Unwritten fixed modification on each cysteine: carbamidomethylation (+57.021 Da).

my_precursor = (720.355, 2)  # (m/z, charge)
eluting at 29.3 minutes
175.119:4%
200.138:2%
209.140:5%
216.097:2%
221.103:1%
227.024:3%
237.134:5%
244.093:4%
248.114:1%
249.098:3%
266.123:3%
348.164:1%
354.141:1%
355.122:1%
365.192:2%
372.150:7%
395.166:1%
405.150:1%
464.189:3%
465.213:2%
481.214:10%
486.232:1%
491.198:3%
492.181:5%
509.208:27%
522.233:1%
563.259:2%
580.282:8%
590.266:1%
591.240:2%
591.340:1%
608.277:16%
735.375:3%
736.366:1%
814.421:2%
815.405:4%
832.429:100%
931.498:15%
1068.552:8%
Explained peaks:
832.429: y8
509.208: b4
608.277: b5
931.498: y9
481.214: a4
580.282: a5
1068.552: y10
372.150: b3
237.134: int HV
492.181: b4-NH3
209.140: int HV-CO
244.093: b2
815.405: y8-NH3
175.119: y1
491.198: b4-H2O
266.123: int QH
735.375: y7
216.097: a2
365.192: int QHV
465.213: b9-NH3^2+
814.421: y8-H2O
354.141: b3-H2O
355.122: b3-NH3
395.166: int EQH
590.266: b5-H2O
486.232: int PGSPF
Interpretation: NEQHVPGSPFTAR (confidence 0.99)
Calculated mass: 1438.6953 Da
Backbone bonds with an ion: 6 of 12
Protein: Filamin-A (FLNA, P21333)
Location: 1939-1951
Termini: one end was not made by the enzyme
Order taken from the database: N1-E2, G7-A12

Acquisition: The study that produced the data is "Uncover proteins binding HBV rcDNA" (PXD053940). The origin of the sample is Homo sapiens. Host proteins taking part in repair of hepatitis B virus relaxed circular DNA into cccDNA were sought with an in vitro repair system. Streptavidin beads carrying biotinylated HBV rcDNA, or beads without rcDNA as control, were incubated with HepG2-NTCP-K7 cell extract, and the bound proteins were identified by mass spectrometry. Sample conditions: strain: HepG2-NTCP-K7; material: cell extract; time: 5 min; extract: streptavidin bead pull-down, urea elution. Digestion: trypsin. Mass spectrometer: Orbitrap Exploris 480. Fragmentation method: HCD.